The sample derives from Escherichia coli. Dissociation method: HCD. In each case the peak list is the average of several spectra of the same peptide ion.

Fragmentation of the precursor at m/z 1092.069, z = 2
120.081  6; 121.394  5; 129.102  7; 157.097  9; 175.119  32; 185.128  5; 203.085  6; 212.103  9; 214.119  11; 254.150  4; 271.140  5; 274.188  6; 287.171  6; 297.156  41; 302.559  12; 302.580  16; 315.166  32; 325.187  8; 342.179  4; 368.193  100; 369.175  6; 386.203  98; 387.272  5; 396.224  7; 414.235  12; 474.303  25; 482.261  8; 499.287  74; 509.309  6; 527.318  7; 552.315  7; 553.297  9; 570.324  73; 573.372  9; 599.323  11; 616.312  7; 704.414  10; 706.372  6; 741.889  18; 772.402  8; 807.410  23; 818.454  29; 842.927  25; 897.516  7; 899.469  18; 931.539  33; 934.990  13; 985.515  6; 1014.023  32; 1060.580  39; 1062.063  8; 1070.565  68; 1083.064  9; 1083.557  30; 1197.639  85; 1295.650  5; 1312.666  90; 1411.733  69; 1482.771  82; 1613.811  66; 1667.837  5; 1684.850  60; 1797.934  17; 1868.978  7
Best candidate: [Carbamyl]-LGTALAMAVDHEINMVSLVR (confidence 99%)
Matched intensity: 86%; Cleavages seen: 19 of 19; Taxon: Escherichia coli; Residues whose order the peaks leave open: none
Annotation:
  175.12 y1+ +R
  274.19 y2+ +V
  387.27 y3+ +L
  474.30 y4+ +S
  573.37 y5+ +V
  704.41 y6+ +M
  818.45 y7+ +N
  931.54 y8+ +I
  1060.58 y9+ +E
  1197.64 y10+ +H
  599.32 y10++
  1312.67 y11+ +D
  1411.73 y12+ +V
  706.37 y12++
  1482.77 y13+ +A
  741.89 y13++
  1613.81 y14+ +M
  807.41 y14++
  1684.85 y15+ +A
  842.93 y15++
  1797.93 y16+ +L
  899.47 y16++
  1868.98 y17+ +A
  934.99 y17++
  985.52 y18++ +T
  1014.02 y19++ +G
  157.10 b1+ +[Carbamyl]-L
  214.12 b2+ +G
  315.17 b3+ +T
  386.20 b4+ +A
  499.29 b5+ +L
  570.32 b6+ +A
  772.40 b8+ +MA
  1295.65 y11-NH3+
  1667.84 y15-NH3+
  297.16 b3-H2O+
  368.19 b4-H2O+
  552.32 b6-H2O+
  129.10 a1+
  287.17 a3+
  1083.06 prec-H2O++
  1083.56 prec-NH3++
  185.13 internal-AL
  203.09 internal-AM